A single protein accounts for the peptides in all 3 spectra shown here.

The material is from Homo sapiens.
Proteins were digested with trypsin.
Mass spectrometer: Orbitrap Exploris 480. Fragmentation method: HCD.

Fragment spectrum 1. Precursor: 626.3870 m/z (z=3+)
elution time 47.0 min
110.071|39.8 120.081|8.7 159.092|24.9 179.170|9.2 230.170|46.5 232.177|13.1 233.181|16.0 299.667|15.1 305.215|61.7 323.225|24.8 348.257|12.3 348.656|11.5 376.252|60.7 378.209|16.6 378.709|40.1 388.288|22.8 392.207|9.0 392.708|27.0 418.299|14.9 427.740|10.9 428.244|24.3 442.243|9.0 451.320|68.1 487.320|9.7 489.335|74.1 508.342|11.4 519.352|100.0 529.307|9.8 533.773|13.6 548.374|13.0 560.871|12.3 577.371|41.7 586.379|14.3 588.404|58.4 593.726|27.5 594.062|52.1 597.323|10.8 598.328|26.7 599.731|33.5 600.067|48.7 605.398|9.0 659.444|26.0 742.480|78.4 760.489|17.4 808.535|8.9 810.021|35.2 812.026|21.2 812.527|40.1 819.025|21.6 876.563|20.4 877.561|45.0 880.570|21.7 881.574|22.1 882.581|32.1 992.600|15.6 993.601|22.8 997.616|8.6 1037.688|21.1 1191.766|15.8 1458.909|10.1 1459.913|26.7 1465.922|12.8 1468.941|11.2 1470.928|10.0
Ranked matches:
1) (+304.21)-ALVAT(+79.97)PGK(+304.21)K(+304.21) (firm)
Peak assignments: 451.320 -> y1 | 1037.688 -> y4 | 519.352 -> y4++ | 376.252 -> b1 | 489.335 -> b2 | 588.404 -> b3 | 659.444 -> b4 | 560.871 -> y5-H3PO4++ | 1191.766 -> y6-H3PO4 | 742.480 -> b5-H3PO4 | 348.257 -> a1 | 593.726 -> precursor-H3PO4+++ | 305.215 -> cleaved tag | 594.062 -> precursor-H3PO4+++ M+1

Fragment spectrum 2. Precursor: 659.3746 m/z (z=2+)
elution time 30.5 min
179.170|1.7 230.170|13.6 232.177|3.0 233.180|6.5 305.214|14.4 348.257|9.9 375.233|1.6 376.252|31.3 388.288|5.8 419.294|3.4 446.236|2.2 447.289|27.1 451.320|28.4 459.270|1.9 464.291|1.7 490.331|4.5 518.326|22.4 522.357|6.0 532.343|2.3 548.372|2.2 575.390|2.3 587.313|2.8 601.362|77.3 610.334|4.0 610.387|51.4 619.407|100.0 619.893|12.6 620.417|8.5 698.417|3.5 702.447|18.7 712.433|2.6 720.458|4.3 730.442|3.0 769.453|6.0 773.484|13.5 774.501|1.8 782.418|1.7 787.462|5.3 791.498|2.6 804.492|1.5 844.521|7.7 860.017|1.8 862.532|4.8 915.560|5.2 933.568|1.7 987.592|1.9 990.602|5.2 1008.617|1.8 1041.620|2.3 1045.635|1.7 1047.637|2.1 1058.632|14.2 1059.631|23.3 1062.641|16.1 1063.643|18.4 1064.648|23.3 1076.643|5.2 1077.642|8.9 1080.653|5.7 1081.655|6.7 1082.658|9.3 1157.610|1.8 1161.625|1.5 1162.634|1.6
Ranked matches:
1) (+304.21)-AAAT(+79.97)PAK(+304.21) (firm)
Peak assignments: 451.320 -> y1 | 522.357 -> y2 | 619.407 -> y3 | 376.252 -> b1 | 447.289 -> b2 | 518.326 -> b3 | 702.447 -> y4-H3PO4 | 782.418 -> y4-H2O | 773.484 -> y5-H3PO4 | 844.521 -> y6-H3PO4 | 601.362 -> b4-H3PO4 | 698.417 -> b5-H3PO4 | 769.453 -> b6-H3PO4 | 348.257 -> a1 | 419.294 -> a2 | 490.331 -> a3 | 610.387 -> precursor-H3PO4++ | 305.214 -> cleaved tag

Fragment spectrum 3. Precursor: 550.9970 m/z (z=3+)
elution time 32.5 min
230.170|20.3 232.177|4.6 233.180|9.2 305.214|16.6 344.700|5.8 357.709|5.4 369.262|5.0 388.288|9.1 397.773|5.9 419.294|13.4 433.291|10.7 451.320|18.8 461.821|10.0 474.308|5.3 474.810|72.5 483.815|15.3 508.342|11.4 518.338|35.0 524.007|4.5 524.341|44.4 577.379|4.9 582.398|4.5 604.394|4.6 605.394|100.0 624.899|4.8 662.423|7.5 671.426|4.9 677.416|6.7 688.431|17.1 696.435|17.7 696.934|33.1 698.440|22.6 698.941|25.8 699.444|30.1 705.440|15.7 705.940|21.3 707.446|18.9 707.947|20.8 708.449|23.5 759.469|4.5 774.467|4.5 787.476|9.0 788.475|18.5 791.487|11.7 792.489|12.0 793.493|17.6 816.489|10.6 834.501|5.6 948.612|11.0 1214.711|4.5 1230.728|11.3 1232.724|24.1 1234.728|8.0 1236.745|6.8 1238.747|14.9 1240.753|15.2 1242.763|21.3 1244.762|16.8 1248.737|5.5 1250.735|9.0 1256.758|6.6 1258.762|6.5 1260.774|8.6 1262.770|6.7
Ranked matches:
1) (+304.21)-K(+304.21)GAT(+79.97)PGK(+304.21) (firm)
Peak assignments: 451.320 -> y1 | 508.342 -> y2 | 605.394 -> y3 | 369.262 -> b1++ | 397.773 -> b2++ | 433.291 -> b3++ | 688.431 -> y4-H3PO4 | 759.469 -> y5-H3PO4 | 816.489 -> y6-H3PO4 | 948.612 -> b4-H3PO4 | 474.810 -> b4-H3PO4++ | 518.338 -> precursor-H3PO4+++ | 305.214 -> cleaved tag

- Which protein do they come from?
  Nucleolin (NCL, P19338).

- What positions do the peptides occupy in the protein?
  AAATPAK (89-95), KGATPGK (110-116), ALVATPGKK (117-125).

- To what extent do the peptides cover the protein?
  They account for 23 of the protein's 710 residues (3%).